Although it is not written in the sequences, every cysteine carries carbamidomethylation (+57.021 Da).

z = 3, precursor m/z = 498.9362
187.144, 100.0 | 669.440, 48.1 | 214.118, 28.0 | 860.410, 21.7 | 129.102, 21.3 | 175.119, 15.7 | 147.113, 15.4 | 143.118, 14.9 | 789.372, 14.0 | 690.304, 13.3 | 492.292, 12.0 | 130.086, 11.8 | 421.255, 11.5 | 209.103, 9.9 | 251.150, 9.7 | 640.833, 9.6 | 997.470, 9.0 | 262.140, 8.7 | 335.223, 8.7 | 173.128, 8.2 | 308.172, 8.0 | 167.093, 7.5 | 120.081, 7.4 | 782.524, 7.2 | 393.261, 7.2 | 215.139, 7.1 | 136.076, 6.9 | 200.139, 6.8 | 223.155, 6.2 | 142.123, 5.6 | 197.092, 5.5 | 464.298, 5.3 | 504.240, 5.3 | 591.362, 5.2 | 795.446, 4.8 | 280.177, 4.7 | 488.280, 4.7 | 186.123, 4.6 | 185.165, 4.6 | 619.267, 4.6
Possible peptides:
* TIGLIHAVAN[Deamidated]NQDK - fairly confident
Formula: C64H107N19O22 | Bonds covered: 9 of 13 | From protein: Ubiquitin carboxyl-terminal hydrolase isozyme L1 (UCHL1, P09936) | Residues: 92-105 | Observed mass: 1493.787 Da
What each peak is: 129.102: y1-18; 130.086: y1-17; 147.113: y1; 187.144: a2; 209.103: internal HA; 215.139: b2; 223.155: internal IH-28; 251.150: internal IH; 262.140: y2; 308.172: internal HAV; 421.255: internal GLIH; 504.240: y4; 619.267: y5; 640.833: y12^2; 690.304: y6; 789.372: y7; 860.410: y8; 997.470: y9

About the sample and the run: Sample from Homo sapiens. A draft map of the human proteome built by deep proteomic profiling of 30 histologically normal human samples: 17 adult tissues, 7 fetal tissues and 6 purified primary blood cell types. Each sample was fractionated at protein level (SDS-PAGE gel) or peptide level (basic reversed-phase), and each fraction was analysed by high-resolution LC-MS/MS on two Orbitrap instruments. Recorded for this sample: clinical group: histologically normal; time: fetal; material: brain; extract: basic reversed-phase peptide fractionation; method: basic reversed-phase fractionation, LTQ Orbitrap Elite; fraction: 18. The data were collected using HCD fragmentation.